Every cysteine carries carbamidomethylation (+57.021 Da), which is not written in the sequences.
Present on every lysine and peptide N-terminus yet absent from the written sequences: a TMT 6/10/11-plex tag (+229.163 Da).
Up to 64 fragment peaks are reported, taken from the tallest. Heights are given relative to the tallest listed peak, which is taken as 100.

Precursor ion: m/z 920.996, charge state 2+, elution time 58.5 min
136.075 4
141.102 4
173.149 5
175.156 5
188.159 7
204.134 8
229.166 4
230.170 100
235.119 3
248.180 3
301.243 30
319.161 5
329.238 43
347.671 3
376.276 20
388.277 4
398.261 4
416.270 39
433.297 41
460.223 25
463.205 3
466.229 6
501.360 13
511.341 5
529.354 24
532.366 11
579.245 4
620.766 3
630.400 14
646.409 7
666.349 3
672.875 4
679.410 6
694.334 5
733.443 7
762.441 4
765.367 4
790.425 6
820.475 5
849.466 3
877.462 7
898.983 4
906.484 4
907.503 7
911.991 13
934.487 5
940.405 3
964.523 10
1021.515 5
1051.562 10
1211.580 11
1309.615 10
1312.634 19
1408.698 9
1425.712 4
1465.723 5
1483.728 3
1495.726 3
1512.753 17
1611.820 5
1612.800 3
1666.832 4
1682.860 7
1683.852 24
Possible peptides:
* VSITCSGSSSNVGK (99%)
Modifications: only the fixed ones | Molecular formula: C70[13C]8H135N19[15N]2O27S | Theoretical neutral mass: 1839.9766 Da | Matched intensity: 76% | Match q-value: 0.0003 | Protein match: Ig lamda chain variable region (A0A6B9SEE4) | Neutral mass: 1839.977 Da | Residues the ladder does not order: none
Peak annotations:
cleaved tag: 230.170
a1: 301.243
b1: 329.238
y1: 376.276
a2: 388.277
b2-H2O: 398.261
b2: 416.270
y2: 433.297
a3: 501.360
b3-H2O: 511.341
b3: 529.354
y3: 532.366
b4: 630.400
y4: 646.409
y5: 733.443
a5: 762.441
b5: 790.425
y6: 820.475
a6: 849.466
b6: 877.462
a7: 906.484
y7: 907.503
p-H2O²⁺: 911.991
b7: 934.487
y8: 964.523
b8: 1021.515
y9: 1051.562
y10: 1211.580
b11: 1309.615
y11: 1312.634
b12: 1408.698
y12: 1425.712
b13: 1465.723
y13-NH3: 1495.726
y13: 1512.753

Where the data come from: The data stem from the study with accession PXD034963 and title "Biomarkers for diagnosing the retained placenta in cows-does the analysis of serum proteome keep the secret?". This one is from Bos taurus. Serum proteins (35 µg) reduced with DTT, alkylated with iodoacetamide, acetone-precipitated, trypsin-digested, TMT sixplex labelled with pooled internal standard; nanoLC on C18 50 cm column, 120 min gradient, Q Exactive DDA. The digestion used trypsin. Acquisition instrument: Q Exactive.